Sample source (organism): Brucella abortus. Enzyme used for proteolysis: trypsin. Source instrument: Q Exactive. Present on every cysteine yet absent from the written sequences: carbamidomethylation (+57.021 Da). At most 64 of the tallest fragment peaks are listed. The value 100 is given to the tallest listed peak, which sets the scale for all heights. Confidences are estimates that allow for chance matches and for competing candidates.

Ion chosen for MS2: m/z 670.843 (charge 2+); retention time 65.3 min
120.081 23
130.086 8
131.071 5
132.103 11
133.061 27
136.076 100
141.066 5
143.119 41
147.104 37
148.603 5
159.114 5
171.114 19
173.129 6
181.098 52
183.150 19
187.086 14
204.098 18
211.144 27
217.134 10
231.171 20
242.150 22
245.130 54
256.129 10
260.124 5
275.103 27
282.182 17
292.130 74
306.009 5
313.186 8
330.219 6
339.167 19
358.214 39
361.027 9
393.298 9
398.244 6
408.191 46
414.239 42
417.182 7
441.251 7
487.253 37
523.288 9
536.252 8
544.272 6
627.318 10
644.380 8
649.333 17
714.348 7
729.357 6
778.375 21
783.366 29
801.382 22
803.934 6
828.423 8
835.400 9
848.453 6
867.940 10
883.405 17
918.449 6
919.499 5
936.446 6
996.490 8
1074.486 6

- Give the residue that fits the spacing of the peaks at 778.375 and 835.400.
  Gap: 57.025 | Match: glycine (G) | Residue mass: 57.021

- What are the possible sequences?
  YQPFIEGTSSVL - very strong

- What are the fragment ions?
  y1 132.103
y2 231.171
b2 292.130
b4 536.252
b5 649.333
b6 778.375
b7 835.400
b8 936.446
b2-NH3 275.103
PFI internal 358.214
PFIE internal 487.253
imm(F) 120.081
imm(Y) 136.076

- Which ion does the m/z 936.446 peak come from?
  The ion b8 accounts for m/z 936.446: the first 8 residues (YQPFIEGT), charge 1+.

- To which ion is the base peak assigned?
  That's imm(Y) at m/z 136.076, in other words the immonium ion of tyrosine.

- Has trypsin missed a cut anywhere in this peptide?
  There are none.